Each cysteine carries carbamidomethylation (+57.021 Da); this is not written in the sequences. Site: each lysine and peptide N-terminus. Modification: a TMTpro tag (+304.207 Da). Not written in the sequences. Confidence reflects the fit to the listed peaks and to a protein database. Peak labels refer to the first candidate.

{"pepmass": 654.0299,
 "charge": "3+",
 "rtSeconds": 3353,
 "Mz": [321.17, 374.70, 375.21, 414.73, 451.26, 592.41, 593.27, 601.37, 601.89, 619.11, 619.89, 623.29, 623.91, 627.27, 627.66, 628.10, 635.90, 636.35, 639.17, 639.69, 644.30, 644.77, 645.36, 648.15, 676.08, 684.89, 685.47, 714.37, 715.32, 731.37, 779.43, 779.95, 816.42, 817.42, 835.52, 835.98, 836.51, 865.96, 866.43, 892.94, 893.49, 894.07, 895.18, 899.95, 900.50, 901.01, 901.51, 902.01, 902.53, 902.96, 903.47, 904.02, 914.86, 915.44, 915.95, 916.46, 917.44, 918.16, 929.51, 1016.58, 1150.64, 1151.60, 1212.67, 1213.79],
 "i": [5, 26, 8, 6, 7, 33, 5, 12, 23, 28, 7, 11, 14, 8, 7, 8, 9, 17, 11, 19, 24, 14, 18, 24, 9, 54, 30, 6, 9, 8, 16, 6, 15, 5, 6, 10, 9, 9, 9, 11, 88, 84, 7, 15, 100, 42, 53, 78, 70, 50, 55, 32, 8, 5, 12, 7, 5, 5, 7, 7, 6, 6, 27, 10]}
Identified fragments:
  644.30 y6
  715.32 y7
  816.42 y8
  929.51 y9
  1016.58 y10
  1212.67 y12
  684.89 y13++
  592.41 b3
  374.70 b4++
  623.29 b9++
  779.43 b13++
  835.98 b14++
  893.49 b15++
  627.27 y6-NH3
  676.08 y13-H2O++
  731.37 b4-NH3
  648.15 precursor-H2O+++
  593.27 b3 isotope
  817.42 y8 isotope
  1213.79 y12 isotope
Best candidate: TADRPVSLTAPSGIDR (99%)
Mods: only the fixed ones; Theoretical neutral mass: 1959.0710 Da; Mass error: -1.6 ppm; Share of listed intensity explained: 30%; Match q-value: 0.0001; Taxon: Streptomyces formicae; Neutral mass: 1959.068 Da

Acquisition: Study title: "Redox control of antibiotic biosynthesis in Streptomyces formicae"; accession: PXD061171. Sample from Streptomyces formicae. Experimental condition: material: whole-cell biomass; medium: SFM agar; time: 5 days growth. Digest: trypsin. Which instrument and fragmentation? Orbitrap Eclipse and CID. MS2 resolution: low (0.5 m/z tolerance).